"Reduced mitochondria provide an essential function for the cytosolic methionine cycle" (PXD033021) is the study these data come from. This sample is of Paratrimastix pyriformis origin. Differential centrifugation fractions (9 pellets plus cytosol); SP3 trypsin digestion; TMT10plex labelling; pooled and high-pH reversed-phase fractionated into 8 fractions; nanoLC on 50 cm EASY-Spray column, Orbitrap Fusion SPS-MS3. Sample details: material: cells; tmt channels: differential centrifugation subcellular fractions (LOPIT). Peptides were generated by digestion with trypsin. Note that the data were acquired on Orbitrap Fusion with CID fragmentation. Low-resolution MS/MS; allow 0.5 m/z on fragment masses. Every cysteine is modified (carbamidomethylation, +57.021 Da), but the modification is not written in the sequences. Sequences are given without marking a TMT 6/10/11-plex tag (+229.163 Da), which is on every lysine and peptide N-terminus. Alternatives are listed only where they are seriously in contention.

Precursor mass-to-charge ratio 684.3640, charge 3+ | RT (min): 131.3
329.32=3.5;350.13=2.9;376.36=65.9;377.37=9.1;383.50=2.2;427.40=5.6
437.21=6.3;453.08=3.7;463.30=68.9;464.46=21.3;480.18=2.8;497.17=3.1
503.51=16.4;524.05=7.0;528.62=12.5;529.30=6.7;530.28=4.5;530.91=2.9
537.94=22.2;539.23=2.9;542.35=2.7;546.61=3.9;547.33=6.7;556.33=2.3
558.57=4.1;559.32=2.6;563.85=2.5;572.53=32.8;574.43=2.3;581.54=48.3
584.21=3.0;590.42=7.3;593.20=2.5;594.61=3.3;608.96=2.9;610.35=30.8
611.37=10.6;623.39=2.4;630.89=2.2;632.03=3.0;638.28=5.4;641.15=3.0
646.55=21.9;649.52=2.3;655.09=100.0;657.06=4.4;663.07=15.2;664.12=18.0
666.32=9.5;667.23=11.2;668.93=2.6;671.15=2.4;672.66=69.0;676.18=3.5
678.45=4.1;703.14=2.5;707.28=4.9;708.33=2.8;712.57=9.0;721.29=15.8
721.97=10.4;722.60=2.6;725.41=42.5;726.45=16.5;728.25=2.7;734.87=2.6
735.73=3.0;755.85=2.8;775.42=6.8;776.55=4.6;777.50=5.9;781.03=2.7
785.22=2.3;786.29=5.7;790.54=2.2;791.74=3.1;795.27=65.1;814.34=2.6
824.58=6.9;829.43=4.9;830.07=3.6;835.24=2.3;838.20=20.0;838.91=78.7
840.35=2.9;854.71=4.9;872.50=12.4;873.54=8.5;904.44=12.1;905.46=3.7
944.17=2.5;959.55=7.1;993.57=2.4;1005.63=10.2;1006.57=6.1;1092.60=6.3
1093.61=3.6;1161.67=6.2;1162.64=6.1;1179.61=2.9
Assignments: 376.36 = y1+ +K, 463.30 = y2+ +S, 610.35 = y3+ +F, 725.41 = y4+ +D, 872.50 = y5+ +F, 959.55 = y6+ +S, 329.32 = b1+ +V, 547.33 = b3+ +FA, 646.55 = b4+ +V, 775.42 = b5+ +E, 904.44 = b6+ +E, 1005.63 = b7+ +T, 503.51 = b7++, 1092.60 = b8+ +S, 1179.61 = b9+ +S, 664.12 = b10++ +F, 721.29 = b11++ +D, 795.27 = b12++ +F, 529.30 = b3-H2O+, 537.94 = b8-H2O++, 581.54 = b9-H2O++, 655.09 = b10-H2O++, 712.57 = b11-H2O++, 377.37 = y1+ iso1, 464.46 = y2+ iso1, 611.37 = y3+ iso1, 726.45 = y4+ iso1, 873.54 = y5+ iso1, 905.46 = b6+ iso1, 1006.57 = b7+ iso1, 1093.61 = b8+ iso1
Candidate sequences: {"VFAVEETSSFDFSK": 0.99}
PTMs: only the fixed ones | Precursor mass error: +1.8 ppm | Protein: Defective in cullin neddylation protein (PAPYR_654, A0ABQ8UU55) | Location: 115-128 | Taxon: Paratrimastix pyriformis | Order not fixed by the main ion series: F2-A3